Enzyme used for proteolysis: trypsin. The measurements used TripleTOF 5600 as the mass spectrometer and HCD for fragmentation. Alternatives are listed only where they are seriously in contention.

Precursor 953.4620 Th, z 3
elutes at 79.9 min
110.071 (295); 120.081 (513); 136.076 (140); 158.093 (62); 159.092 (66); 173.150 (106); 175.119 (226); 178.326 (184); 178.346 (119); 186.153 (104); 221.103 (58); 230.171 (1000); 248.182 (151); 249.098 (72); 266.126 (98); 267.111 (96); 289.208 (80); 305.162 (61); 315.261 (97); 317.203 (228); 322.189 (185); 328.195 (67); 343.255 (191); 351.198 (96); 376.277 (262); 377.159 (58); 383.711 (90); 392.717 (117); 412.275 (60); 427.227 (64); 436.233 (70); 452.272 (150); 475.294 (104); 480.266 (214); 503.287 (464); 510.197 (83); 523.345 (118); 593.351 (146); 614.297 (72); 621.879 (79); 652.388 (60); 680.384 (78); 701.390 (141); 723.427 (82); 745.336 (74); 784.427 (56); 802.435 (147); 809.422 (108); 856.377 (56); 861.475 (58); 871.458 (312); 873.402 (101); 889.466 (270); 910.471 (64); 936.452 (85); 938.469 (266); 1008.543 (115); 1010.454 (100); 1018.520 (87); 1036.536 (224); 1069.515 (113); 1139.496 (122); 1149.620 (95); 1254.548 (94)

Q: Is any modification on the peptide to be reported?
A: Reportable modification: yes; a TMT 6/10/11-plex tag on the N-terminus and carbamidomethylation on C2.

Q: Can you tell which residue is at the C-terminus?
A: R, that is, arginine.

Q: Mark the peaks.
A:
175.119  y1
322.189  y2
614.297  y4
745.336  y5
873.402  y6
1010.454  y7
1139.496  y8
343.255  b1
503.287  b2
701.390  b4
802.435  b5
889.466  b6
1036.536  b7
1149.620  b8
158.093  y1-NH3
305.162  y2-NH3
784.427  b5-H2O
871.458  b6-H2O
1018.520  b7-H2O
315.261  a1
475.294  a2
861.475  a6
1008.543  a7
249.098  internal EH-H2O
266.126  internal HQ
267.111  internal EH
510.197  internal DEHQ
110.071  imm(H)
120.081  imm(F)
136.076  imm(Y)
230.171  cleaved tag

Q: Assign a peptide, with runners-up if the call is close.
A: (tmt)-LC(cam)PTTSFLVENLDEHQMYEFR
Reliability: 99%
Further peaks fit a co-eluting peptide: (tmt)-SYLSEEMIAEFK(tmt) [z=2] - y1 376.277, b2 480.266, y2 523.345, b3 593.351, y3 652.388, b4 680.384, y4 723.427, b5 809.422, b6 938.469, b7 1069.515